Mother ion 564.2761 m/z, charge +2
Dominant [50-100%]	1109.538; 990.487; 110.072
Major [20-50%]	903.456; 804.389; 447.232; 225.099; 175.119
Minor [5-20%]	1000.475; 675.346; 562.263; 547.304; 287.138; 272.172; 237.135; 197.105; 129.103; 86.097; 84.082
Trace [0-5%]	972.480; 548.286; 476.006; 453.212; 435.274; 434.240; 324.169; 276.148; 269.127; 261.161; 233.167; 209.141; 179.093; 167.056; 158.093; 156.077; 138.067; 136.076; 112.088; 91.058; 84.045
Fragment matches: y1 (175.119); y4 (447.232); y5 (562.263); y6 (675.346); y7 (804.389); y8 (903.456); y9 (990.487); b2 (225.099); b3 (324.169); b4 (453.212); y1-NH3 (158.093); y9-H2O (972.480); b5-H2O (548.286); a2 (197.105); immonium E-H2O (84.045); immonium L/I (86.097); immonium H (110.072); immonium R-NH3 (112.088)
Peptide: HSVELDSQGR
Est. probability: 0.99
Lower-ranked matches: nothing close
Mods: none | Chemical formula: C45H74N16O18 | Calculated mass: 1126.5367 Da | Explained intensity: 67% | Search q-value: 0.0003 | Neutral mass: 1126.538 Da

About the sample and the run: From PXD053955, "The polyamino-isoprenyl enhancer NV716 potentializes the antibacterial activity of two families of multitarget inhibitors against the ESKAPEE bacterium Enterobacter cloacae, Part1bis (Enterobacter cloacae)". Sampled organism(s): Enterobacter cloacae. Sample details: strain: ATCC 23355; material: cell lysate; extract: streptavidin enrichment of click-labelled proteins. The proteins were cleaved with trypsin. Instrument = Q Exactive Plus. These are deconvoluted peaks, so an ion of higher charge, the precursor included, can appear at its 1+ m/z.